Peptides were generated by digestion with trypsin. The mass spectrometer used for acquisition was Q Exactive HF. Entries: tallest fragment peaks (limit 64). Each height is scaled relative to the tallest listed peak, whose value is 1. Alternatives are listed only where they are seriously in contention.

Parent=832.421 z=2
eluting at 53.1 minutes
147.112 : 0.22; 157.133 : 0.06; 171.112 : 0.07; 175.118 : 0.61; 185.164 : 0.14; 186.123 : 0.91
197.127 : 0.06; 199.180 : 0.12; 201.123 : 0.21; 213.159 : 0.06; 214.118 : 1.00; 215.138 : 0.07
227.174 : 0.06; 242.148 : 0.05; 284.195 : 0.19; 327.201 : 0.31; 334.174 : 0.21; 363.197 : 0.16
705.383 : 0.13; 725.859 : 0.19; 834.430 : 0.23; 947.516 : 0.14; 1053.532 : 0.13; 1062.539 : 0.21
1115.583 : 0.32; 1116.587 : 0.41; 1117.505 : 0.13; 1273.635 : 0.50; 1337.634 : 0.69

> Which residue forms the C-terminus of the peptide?
It is arginine (R).

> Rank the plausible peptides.
NVIGSMDLEQTLTSR
Posterior probability: 99%

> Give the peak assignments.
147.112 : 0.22 none; 157.133 : 0.06 none; 171.112 : 0.07 internal IG; 175.118 : 0.61 y1; 185.164 : 0.14 internal VI-28; 186.123 : 0.91 a2
197.127 : 0.06 internal TL-18; 199.180 : 0.12 none; 201.123 : 0.21 none; 213.159 : 0.06 internal VI; 214.118 : 1.00 b2; 215.138 : 0.07 internal TL
227.174 : 0.06 none; 242.148 : 0.05 none; 284.195 : 0.19 none; 327.201 : 0.31 b3; 334.174 : 0.21 none; 363.197 : 0.16 y3
705.383 : 0.13 y6; 725.859 : 0.19 y13(2+); 834.430 : 0.23 y7; 947.516 : 0.14 y8; 1053.532 : 0.13 none; 1062.539 : 0.21 y9
1115.583 : 0.32 none; 1116.587 : 0.41 none; 1117.505 : 0.13 none; 1273.635 : 0.50 none; 1337.634 : 0.69 y12

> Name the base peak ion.
The identity of the m/z 214.118 peak is b2: the first 2 residues (NV), charge 1+.

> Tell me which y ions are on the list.
y1, y3, y6, y7, y8, y9, y12 and y13.